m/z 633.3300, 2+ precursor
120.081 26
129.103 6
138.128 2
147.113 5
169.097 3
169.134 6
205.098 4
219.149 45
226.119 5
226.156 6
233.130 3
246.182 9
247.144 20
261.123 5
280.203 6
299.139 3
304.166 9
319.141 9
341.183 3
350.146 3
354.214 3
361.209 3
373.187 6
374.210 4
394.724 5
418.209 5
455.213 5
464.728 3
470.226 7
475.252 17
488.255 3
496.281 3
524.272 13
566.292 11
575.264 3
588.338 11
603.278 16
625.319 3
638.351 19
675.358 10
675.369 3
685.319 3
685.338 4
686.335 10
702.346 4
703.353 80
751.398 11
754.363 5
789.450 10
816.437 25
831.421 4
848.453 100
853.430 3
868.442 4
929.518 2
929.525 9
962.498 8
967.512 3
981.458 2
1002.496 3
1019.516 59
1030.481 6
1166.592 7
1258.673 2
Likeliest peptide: VFGNPYINDVK, 99%
Modified residues: none; Molecular formula: C59H88N14O17; Matched intensity: 56%; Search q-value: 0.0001; Organism: Trichoplusia ni
Marked peaks: y7 (848.453); y9 (1019.516); a2 (219.149); immonium F (120.081); b2 (247.144); y4 (475.252); PYIND internal (603.278); y6 (751.398); y5 (588.338); FGN internal (319.141); y2 (246.182); b3 (304.166); y8 (962.498); y10 (1166.592); y1-H2O (129.103); b4 (418.209); PY internal (261.123); y1 (147.113); FG internal (205.098); y7-NH3 (831.421); PYI internal (374.210); PYINDV internal (702.346); PY-CO internal (233.130); y9-NH3 (1002.496); y3 (361.209)

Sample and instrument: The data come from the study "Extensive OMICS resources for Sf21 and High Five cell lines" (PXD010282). The study's record names Spodoptera frugiperda and Trichoplusia ni. Digestion enzyme: trypsin. The peak lists were processed by MaxQuant, which moves fragments of known charge to their 1+ m/z.